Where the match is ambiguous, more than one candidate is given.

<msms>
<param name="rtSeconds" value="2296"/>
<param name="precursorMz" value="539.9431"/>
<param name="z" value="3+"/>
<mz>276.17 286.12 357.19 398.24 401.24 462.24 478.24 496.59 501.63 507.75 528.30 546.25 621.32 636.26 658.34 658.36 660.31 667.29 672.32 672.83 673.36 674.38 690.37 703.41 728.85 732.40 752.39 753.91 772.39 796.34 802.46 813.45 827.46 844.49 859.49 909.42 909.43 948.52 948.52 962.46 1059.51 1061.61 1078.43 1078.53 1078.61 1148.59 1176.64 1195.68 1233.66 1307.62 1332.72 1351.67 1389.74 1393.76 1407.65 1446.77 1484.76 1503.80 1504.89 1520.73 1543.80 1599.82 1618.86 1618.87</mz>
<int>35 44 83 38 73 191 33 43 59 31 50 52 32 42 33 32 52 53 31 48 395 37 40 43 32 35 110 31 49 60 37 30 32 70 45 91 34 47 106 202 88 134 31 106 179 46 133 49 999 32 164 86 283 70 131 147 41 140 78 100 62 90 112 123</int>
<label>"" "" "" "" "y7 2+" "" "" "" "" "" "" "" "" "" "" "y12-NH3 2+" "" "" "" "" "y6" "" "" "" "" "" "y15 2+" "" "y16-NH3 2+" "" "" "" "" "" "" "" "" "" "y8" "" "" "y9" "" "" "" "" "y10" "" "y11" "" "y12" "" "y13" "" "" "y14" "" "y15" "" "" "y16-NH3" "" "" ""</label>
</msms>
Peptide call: GGGGGVGDIFKPNISSR
Estimated confidence: 90%
Modifications: none | Precursor error: -12.1 ppm | Intensity explained: 47% | From protein: NAD(P)H oxidase (H2O2-forming) (DUOX2, E1BMS3) | Position in protein: 944-960 | Order taken from the database: P12-R17

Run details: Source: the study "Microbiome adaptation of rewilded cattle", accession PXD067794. The sample material stems from Bos taurus. The study examines the gut microbiome of a herd of rewilded cattle foraging on forest plants, grasses and seaweeds, using metagenomics, metaproteomics and plant DNA sequencing. Faecal samples from one collection period were analysed by metaproteomics to see which forages are digested and how microbial functions look. Sample details: material: feces; setting: rewilded free-ranging herd, forest and coastal foraging; extract: microbial cell protein, in-gel tryptic digest. The peptides result from digestion with trypsin. The experiment used timsTOF Pro as its mass spectrometer.